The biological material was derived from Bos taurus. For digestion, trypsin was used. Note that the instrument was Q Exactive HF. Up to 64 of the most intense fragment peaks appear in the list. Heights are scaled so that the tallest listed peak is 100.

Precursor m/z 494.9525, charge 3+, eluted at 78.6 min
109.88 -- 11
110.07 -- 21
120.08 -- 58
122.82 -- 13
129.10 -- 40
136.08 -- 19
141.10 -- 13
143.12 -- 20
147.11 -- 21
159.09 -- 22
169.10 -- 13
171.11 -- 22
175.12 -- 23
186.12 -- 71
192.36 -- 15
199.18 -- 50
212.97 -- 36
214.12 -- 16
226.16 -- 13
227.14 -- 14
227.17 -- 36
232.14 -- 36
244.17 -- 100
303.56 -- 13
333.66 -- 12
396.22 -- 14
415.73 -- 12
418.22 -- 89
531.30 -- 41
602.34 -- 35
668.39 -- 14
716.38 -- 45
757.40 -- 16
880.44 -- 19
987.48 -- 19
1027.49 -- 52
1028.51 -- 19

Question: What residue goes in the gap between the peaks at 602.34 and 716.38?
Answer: Observed 114.04, residue mass 114.04, matched to asparagine (N).

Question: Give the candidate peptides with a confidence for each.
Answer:
- LLVAVDGVNALWGR [firm]

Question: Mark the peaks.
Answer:
175.12  y1
232.14  y2
418.22  y3
531.30  y4
602.34  y5
716.38  y6
987.48  y9
227.17  b2
668.39  b7
199.18  a2
159.09  imm W

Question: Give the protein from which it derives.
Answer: Small ribosomal subunit protein mS29 (DAP3, P82922), residues 257 to 270.

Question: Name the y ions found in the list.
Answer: y1, y2, y3, y4, y5, y6 and y9.

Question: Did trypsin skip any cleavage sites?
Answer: None.